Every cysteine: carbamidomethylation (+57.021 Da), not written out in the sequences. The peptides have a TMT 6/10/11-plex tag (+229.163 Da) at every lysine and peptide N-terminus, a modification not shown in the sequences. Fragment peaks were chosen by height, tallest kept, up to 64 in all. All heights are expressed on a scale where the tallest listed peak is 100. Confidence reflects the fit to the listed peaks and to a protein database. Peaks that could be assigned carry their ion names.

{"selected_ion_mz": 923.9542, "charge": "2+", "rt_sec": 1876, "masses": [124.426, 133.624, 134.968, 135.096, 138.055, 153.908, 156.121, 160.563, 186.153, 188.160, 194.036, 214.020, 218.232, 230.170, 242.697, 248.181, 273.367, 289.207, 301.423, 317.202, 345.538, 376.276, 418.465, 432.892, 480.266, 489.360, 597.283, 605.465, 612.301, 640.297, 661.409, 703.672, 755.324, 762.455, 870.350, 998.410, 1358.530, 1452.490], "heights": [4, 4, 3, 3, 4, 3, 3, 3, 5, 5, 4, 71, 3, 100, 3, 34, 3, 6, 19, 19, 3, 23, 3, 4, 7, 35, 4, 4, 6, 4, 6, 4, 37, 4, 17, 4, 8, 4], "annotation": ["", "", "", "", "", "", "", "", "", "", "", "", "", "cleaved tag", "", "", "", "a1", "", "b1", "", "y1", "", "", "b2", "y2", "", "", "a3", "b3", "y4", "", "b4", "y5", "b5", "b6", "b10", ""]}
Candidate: SYCN[Deamidated]DQSTGDIK
Est. probability: 0.99
PTMs: deamidation on N4
Formula: C71[13C]8H125N17[15N]2O29S
Monoisotopic mass: 1845.8820 Da
Mass error: +6.4 ppm
Intensity explained: 58%
Bond coverage: 10 of 11
Protein: Hypoxanthine-guanine phosphoribosyltransferase (Hprt1, P00493)
Protein positions: 104-115
Residues whose order the peaks leave open: G9-D10

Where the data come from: This sample is of Mus musculus origin. Conditions of this sample: run type: fraction series; material: hippocampus; time: 12 months of age; extract: RIPA-insoluble fraction (8 M urea, 2% SDS); tmt mix: wild type and N40K transgenic; fraction: 25. The enzyme used for digestion was trypsin. Acquisition: HCD on Q Exactive HF.